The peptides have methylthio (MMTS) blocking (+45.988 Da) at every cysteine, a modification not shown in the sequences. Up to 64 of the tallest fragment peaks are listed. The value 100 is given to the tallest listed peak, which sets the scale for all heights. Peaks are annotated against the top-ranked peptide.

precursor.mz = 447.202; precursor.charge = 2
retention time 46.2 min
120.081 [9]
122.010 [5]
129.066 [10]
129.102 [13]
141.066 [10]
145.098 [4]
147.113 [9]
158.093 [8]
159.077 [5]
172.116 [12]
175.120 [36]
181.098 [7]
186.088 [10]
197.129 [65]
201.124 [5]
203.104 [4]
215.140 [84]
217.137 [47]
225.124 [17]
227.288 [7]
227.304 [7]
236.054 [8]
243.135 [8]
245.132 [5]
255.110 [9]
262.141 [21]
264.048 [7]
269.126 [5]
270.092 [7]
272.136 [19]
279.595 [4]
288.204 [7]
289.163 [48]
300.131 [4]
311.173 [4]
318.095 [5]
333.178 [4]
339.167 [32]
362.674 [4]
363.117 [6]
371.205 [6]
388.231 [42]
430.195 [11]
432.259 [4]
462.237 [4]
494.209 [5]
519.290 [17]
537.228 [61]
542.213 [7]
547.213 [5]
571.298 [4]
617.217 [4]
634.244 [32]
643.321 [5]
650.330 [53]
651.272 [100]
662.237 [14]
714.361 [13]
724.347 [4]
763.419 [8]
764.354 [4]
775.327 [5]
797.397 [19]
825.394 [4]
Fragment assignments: 175.120 y1 | 289.163 y2 | 388.231 y3 | 537.228 y4 | 651.272 y5 | 764.354 y6 | 243.135 b2 | 158.093 y1-NH3 | 272.136 y2-NH3 | 371.205 y3-NH3 | 634.244 y5-NH3 | 225.124 b2-H2O | 339.167 b3-H2O | 215.140 a2 | 236.054 int. NC-CO | 264.048 int. NC | 363.117 int. NCV
Match: ELNCVNR, probability 0.99
Calculated monoisotopic mass: 892.3895 Da | Share of listed intensity explained: 51% | Bonds covered: 6 of 6 | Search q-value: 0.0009 | Organism: Arabidopsis thaliana | Observed mass: 892.389 Da | Order not shown by the fragments: none

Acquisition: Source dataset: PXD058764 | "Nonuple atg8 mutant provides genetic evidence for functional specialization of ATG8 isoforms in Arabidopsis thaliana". Origin (species): Arabidopsis thaliana. The sample: strain: Col-0; material: seedlings, 7-day-old; extract: streptavidin pull-down of biotinylated proteins, on-bead trypsin digest. The protease here was trypsin. The peptide ions were fragmented by HCD; the mass spectrometer was Orbitrap Exploris 480.